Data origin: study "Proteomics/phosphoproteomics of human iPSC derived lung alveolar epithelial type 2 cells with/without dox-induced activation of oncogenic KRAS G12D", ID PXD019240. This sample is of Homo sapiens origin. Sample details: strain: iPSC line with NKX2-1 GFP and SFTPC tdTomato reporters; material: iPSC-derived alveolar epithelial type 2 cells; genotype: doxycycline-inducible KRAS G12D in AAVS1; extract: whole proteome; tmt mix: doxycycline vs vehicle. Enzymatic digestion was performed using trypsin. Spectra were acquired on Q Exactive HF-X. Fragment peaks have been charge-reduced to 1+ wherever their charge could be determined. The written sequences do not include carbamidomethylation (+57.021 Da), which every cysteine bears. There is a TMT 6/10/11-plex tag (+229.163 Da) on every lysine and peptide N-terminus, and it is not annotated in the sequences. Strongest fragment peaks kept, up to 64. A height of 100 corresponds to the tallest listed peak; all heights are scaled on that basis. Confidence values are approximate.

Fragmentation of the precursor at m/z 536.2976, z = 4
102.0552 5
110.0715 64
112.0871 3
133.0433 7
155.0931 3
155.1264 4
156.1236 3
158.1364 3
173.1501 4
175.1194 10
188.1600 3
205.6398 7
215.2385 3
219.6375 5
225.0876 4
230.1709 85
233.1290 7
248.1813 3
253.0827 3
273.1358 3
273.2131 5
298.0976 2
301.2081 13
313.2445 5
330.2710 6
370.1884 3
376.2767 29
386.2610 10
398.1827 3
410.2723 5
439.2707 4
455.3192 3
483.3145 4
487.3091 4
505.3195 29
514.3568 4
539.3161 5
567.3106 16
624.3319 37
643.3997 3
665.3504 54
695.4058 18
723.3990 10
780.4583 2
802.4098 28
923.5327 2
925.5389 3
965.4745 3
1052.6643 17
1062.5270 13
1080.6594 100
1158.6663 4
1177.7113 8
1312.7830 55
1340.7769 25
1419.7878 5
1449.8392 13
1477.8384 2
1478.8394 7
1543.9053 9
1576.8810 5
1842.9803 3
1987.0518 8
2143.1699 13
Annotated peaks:
- 376.2767: y_1 +K
- 505.3195: y_2 +E
- 665.3504: y_3 +C
- 802.4098: y_4 +H
- 965.4745: y_5 +Y
- 1062.5270: y_6 +P
- 1419.7878: y_7 +K
- 301.2081: b_1 +A
- 219.6375: b_2 2+ +H
- 567.3106: b_3 +E
- 624.3319: b_4 +G
- 723.3990: b_5 +V
- 1080.6594: b_6 +K
- 1177.7113: b_7 +P
- 1340.7769: b_8 +Y
- 1477.8384: b_9 +H
- 487.3091: y_2-H2O
- 273.2131: a_1
- 410.2723: a_2
- 539.3161: a_3
- 695.4058: a_5
- 1052.6643: a_6
- 1312.7830: a_8
- 1449.8392: a_9
- 298.0976: int(HC)
- 398.1827: int(PYH)
- 455.3192: int(KP)
- 514.3568: int(GVK)
- 643.3997: int(EGVK)
- 102.0552: imm. E
- 110.0715: imm. H
- 133.0433: imm. C(cam)
- 230.1709: whole tag
Ranking:
- AHEGVKPYHCEK 99%
Formula: C87[13C]12H155N22[15N]3O25S
Theoretical neutral mass: 2141.1660 Da
Mass error: -2.2 ppm
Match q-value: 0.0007
Protein: Zinc finger protein 668 (ZNF668, Q96K58)
Location: 301-312
Taxon: Homo sapiens